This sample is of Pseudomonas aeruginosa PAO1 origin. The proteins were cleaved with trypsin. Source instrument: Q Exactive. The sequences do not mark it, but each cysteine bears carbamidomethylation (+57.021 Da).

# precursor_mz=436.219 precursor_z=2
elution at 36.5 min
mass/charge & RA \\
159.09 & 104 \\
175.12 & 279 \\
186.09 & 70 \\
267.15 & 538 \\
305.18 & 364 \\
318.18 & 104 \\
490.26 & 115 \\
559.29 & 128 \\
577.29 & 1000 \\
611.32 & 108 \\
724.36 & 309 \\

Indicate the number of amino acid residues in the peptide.
It has 8 residues.

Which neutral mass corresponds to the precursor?
870.423 Da, calculated as (m/z − 1.00728) × 2.

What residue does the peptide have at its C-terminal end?
Lysine, symbol K.

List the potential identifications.
FFSGQGTK (99%)

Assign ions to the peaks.
internal-GQ = 186.09 | a2 = 267.15 | y3 = 305.18 | y5 = 490.26 | y6-H2O = 559.29 | y6 = 577.29 | y7 = 724.36

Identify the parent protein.
Phosphoglucosamine mutase (glmM, Q9HV50), residues 112 to 119.

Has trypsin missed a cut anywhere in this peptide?
No missed sites.

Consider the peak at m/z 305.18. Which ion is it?
m/z 305.18 is y3: the last 3 residues (GTK), charge 1+.

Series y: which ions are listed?
y3, y5, y6 and y7.